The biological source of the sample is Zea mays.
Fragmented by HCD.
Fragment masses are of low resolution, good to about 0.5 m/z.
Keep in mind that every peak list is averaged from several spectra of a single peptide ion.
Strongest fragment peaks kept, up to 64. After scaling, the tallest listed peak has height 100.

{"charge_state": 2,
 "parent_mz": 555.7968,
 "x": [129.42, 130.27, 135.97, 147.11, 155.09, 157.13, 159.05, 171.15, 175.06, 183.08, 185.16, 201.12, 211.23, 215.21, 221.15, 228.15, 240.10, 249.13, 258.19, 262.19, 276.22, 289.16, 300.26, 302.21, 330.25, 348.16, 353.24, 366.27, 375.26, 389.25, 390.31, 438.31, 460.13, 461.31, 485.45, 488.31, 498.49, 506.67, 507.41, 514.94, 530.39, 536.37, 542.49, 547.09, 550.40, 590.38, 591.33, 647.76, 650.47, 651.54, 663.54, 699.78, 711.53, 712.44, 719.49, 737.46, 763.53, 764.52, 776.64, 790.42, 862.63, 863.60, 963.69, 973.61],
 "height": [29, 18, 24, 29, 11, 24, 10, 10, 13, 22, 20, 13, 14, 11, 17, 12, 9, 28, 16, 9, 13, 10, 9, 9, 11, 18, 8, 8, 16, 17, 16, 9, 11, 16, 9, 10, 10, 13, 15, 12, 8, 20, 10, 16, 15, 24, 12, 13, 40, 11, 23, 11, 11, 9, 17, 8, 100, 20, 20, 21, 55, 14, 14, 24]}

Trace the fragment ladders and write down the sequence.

From precursor m/z 555.7968 and charge 2+, the neutral mass comes to 1109.579 Da.

The y ions, taken from the C-terminus, build up from water plus a proton (19.018):
y1 147.11: +128.09 = K/Q
y2 276.22: +129.11 = E
y3 389.25: +113.03 = L/I
y4 536.37: +147.12 = F
y5 650.47: +114.10 = N
y6 763.53: +113.06 = L/I
y7 862.63: +99.10 = V
y8 963.69: +101.06 = T
From the final y ion to the whole peptide (MH+): 146.90 = tentatively F, or M(+15.99)

Start at 1.007 (a proton) and follow the b series from the N-terminus:
b2 249.13: +248.12 = possibly F + T, or M(+15.99) + T (order not shown)
b3 348.16: +99.03 = V
b4 461.31: +113.15 = L/I

So far the sequence reads {146.90}TVLNFLE(K/Q), with masses in place of the unread parts. Mass does not tell L from I, so L stands for either.

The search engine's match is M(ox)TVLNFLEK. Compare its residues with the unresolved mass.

146.90 Da is M(ox), whose residues add up to 147.035.
Total: 1109.579 Da calculated, 1109.579 Da from the precursor.

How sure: 0.99
Matched peaks:
y1	147.11
y2	276.22
y3	389.25
y4	536.37
y5	650.47
y6	763.53
y7	862.63
y8	963.69
b2	249.13
b3	348.16
b4	461.31
y2-H2O	258.19
b3-H2O	330.25
a2	221.15
prec-H2O++	547.09
y5 13C	651.54
y6 13C	764.52
y7 13C	863.60